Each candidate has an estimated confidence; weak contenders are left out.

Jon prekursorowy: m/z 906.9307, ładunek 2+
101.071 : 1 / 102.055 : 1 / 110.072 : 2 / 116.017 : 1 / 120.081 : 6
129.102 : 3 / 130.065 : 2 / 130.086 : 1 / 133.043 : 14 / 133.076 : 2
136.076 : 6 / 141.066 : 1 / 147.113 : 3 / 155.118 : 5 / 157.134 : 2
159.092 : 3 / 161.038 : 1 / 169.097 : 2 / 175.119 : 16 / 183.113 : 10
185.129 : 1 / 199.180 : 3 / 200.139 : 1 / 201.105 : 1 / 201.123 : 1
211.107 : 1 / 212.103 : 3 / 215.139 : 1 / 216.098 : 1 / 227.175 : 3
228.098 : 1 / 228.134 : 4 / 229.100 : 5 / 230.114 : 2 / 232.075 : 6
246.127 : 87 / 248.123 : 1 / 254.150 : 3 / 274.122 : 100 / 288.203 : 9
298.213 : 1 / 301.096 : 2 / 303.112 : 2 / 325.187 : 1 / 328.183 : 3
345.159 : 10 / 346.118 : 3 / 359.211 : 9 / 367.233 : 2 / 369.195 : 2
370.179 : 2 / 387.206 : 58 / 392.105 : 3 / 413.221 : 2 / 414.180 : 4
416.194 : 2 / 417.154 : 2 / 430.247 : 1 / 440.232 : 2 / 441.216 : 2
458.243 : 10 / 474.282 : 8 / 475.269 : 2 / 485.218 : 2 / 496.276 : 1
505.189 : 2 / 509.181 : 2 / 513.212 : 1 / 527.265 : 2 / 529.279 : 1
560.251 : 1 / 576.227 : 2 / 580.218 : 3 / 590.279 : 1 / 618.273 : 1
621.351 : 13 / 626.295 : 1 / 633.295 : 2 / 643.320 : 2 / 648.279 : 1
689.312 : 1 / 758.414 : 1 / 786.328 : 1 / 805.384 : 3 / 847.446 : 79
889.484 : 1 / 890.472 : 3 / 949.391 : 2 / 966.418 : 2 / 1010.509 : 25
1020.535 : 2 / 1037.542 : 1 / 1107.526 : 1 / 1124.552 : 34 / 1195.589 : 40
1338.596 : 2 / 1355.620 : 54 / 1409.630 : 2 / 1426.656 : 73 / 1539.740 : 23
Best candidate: C(cam)LIAC(cam)ANYPEFWIR
How sure: 0.99
PTMs: carbamidomethylation on C1 and carbamidomethylation on C5 | Calculated monoisotopic mass: 1811.8487 Da | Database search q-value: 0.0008 | Precursor neutral mass: 1811.847 Da
Assignments:
mz,ion
175.12,y1
288.20,y2
474.28,y3
621.35,y4
847.45,y6
1010.51,y7
1124.55,y8
1195.59,y9
1355.62,y10
1426.66,y11
1539.74,y12
274.12,b2
387.21,b3
458.24,b4
618.27,b5
689.31,b6
966.42,b8
1107.53,y8-NH3
1338.60,y10-NH3
1409.63,y11-NH3
369.20,b3-H2O
440.23,b4-H2O
786.33,b7-NH3
949.39,b8-NH3
133.04,a1
246.13,a2
359.21,a3
430.25,a4
590.28,a5
157.13,internal IA-CO
185.13,internal IA
199.18,internal LI-CO
227.18,internal LI
232.08,internal AC(cam)
298.21,internal LIA
303.11,internal AC(cam)A
345.16,internal IAC(cam)
346.12,internal C(cam)AN
416.19,internal IAC(cam)A
417.15,internal AC(cam)AN
509.18,internal C(cam)ANY
560.25,internal PEFW
102.06,imm(E)
120.08,imm(F)
136.08,imm(Y)
159.09,imm(W)

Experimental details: Taxonomy: Nicotiana benthamiana. Experimental condition: material: leaf; extract: streptavidin-enriched biotinylated proteins; treatment: biotin labelling; method: Q Exactive HF, top7; pooled peak list. Proteins were subjected to digestion with trypsin. Fragments with a clear isotope pattern were recalculated as singly charged ions.